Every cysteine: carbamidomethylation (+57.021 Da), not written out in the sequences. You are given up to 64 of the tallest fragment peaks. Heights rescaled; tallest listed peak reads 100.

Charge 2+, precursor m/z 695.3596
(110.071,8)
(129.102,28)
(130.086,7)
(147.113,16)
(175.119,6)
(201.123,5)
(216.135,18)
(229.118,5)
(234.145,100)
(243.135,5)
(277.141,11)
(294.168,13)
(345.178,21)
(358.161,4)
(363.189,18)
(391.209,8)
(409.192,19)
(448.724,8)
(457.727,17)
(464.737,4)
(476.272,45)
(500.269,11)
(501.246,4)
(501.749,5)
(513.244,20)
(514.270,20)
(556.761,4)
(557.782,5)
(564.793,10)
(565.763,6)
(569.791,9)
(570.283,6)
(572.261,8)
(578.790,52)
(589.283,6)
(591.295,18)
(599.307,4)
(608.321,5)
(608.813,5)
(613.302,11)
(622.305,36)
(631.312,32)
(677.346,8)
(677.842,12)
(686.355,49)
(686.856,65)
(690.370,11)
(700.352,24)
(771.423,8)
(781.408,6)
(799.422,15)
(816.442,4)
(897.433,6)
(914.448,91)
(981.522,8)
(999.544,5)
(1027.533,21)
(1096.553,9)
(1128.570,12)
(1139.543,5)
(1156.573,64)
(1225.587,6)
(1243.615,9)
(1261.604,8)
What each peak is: y1 147.113; y2 234.145; y3 363.189; y4 476.272; y5 591.295; y6 690.370; y8 981.522; y9 1096.553; b2 294.168; b3 409.192; b4 572.261; b5 700.352; b6 799.422; b7 914.448; b7++ 457.727; b8 1027.533; b8++ 514.270; b9 1156.573; b9++ 578.790; b10 1243.615; b10++ 622.305; y1-H2O 129.102; y1-NH3 130.086; y2-H2O 216.135; y3-H2O 345.178; b2-NH3 277.141; b6-H2O 781.408; b6-H2O++ 391.209; b7-H2O++ 448.724; b9-NH3 1139.543; b9-H2O++ 569.791; b9-NH3++ 570.283; b10-H2O 1225.587; b10-H2O++ 613.302; a6 771.423; a8 999.544; parent-H2O++ 686.355; internal DL-CO 201.123; internal DL 229.118; internal LE 243.135; internal DLE 358.161; immonium H 110.071; parent-H2O++ isotope 686.856
Ranking:
* HRDYKVDLESK | 0.99
Modifications: none | Chemical formula: C60H96N18O20 | Calculated mass: 1388.7048 Da | Error: -0.1 ppm | Measured neutral mass: 1388.705 Da

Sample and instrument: The sample: run type: standard. Fragmentation: HCD. Origin: chemical peptide synthesis.